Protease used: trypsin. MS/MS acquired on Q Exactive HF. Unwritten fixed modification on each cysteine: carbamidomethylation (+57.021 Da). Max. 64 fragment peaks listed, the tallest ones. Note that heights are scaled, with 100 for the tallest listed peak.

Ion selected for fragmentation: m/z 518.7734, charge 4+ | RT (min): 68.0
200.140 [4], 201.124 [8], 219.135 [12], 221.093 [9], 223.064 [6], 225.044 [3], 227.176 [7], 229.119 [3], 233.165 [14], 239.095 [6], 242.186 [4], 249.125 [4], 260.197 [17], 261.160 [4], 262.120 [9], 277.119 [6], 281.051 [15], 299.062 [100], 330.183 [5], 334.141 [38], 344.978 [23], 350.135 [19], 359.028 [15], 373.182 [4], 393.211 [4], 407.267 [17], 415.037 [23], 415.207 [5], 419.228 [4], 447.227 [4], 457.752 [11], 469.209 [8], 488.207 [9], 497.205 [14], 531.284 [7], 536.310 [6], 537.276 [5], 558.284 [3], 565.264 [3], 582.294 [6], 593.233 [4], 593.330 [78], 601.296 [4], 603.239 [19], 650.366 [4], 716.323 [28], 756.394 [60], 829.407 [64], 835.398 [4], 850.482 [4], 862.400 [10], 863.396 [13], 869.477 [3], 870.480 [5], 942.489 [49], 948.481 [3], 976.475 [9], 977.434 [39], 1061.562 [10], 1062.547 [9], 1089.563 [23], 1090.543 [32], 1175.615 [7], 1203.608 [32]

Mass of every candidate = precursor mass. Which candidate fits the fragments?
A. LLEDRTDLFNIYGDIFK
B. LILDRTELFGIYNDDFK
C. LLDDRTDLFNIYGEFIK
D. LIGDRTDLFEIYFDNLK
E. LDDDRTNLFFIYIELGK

C.

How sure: 0.99
Annotation:
mz,ion
260.197,y2
407.267,y3
536.310,y4
593.330,y5
756.394,y6
869.477,y7
227.176,b2
829.407,b7
415.207,b7²⁺
942.489,b8
1089.563,b9
1203.608,b10
242.186,y2-H2O
1061.562,a9
1175.615,a10
334.141,GEF internal
350.135,YGE internal
373.182,DRT internal
447.227,GEFI internal
488.207,DDRT internal
497.205,YGEF internal